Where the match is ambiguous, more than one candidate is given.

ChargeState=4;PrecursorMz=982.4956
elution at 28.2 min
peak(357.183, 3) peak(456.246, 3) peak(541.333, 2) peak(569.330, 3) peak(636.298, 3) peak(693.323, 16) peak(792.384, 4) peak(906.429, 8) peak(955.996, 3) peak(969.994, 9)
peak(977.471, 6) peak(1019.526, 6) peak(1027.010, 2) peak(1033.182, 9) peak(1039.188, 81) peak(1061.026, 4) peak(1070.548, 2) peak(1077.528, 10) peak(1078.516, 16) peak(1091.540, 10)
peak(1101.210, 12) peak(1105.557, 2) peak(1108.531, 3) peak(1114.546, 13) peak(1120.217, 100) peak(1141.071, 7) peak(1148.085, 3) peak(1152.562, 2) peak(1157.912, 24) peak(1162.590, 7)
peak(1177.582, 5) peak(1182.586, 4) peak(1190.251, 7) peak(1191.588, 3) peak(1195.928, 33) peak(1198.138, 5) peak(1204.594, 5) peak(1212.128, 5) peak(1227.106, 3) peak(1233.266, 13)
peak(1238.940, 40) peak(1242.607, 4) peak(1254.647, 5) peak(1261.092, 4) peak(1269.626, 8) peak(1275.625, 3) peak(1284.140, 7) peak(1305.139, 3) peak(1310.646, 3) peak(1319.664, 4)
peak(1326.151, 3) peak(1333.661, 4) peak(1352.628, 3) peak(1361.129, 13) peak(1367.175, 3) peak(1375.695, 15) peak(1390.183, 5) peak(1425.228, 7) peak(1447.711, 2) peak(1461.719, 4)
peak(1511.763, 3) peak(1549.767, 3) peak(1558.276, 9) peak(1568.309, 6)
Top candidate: VLENLGADPSNIRTQVIRMVGENNEVTANVGGGSSSNK
Posterior probability: 90%
Mods: none | Calculated monoisotopic mass: 3925.9552 Da | Precursor mass error: -0.5 ppm | Bonds covered: 14 of 37 | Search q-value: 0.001 | Organism: Arabidopsis thaliana
Peak assignments: b4 456.246 | a5 541.333 | b5 569.330 | y7 636.298 | y8 693.323 | y9 792.384 | y10 906.429 | y11 977.471 | y30+++ 1039.188 | y31+++ 1077.528 | y12 1078.516 | y32+++ 1101.210 | y33+++ 1120.217 | y34+++ 1157.912 | y13 1177.582 | y35+++ 1195.928 | y36+++ 1238.940 | b25-NH3++ 1367.175 | b25++ 1375.695 | b26++ 1425.228 | y30-NH3++ 1549.767 | y30++ 1558.276 | b29++ 1568.309

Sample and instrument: The material is from Arabidopsis thaliana. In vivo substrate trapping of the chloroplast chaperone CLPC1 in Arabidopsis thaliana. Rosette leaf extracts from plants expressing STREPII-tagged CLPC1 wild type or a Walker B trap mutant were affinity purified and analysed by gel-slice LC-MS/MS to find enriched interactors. Recorded for this sample: material: rosette leaf, StrepTactin affinity eluate. Digest: trypsin. Acquisition was done on Q Exactive.